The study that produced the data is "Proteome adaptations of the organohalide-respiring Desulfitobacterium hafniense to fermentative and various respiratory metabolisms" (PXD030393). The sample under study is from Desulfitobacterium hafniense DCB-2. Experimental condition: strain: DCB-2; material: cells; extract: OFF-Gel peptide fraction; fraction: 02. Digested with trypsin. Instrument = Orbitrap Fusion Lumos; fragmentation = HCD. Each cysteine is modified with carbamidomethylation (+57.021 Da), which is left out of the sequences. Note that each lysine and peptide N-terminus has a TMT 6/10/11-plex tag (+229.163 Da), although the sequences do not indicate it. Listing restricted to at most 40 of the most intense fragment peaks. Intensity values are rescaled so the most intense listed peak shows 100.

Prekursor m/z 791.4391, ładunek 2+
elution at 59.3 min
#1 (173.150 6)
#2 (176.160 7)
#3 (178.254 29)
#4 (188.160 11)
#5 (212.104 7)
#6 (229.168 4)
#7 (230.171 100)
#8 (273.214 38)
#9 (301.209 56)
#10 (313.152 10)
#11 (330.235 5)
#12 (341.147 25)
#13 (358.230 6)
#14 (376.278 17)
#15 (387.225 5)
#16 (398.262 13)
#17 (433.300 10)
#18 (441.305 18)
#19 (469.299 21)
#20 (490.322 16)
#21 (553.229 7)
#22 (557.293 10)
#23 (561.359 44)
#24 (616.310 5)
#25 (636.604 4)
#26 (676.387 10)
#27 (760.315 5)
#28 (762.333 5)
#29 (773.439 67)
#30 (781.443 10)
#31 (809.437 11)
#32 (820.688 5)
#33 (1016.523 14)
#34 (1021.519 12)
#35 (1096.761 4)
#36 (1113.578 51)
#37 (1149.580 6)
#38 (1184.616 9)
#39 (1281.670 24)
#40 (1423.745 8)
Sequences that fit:
  APAPGGEPN(deam)AGGK (confident)
Modified residues: deamidation on N9 | Formula: C63[13C]8H114N16[15N]2O22 | Theoretical neutral mass: 1580.8564 Da | Mass error: +4.6 ppm | Matched intensity: 84% | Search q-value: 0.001 | Protein's organism: Desulfitobacterium hafniense
Fragment assignments:
376.278	y1
433.300	y2
490.322	y3
561.359	y4
676.387	y5
773.439	y6
387.225	y6^2
1016.523	y9
1113.578	y10
557.293	y10^2
1184.616	y11
1281.670	y12
301.209	b1
398.262	b2
469.299	b3
809.437	b7
1021.519	b9
1149.580	b11
273.214	a1
441.305	a3
781.443	a7
212.104	internal PGG
341.147	internal PGGE
553.229	internal PGGEPN(deam)
230.171	cleaved tag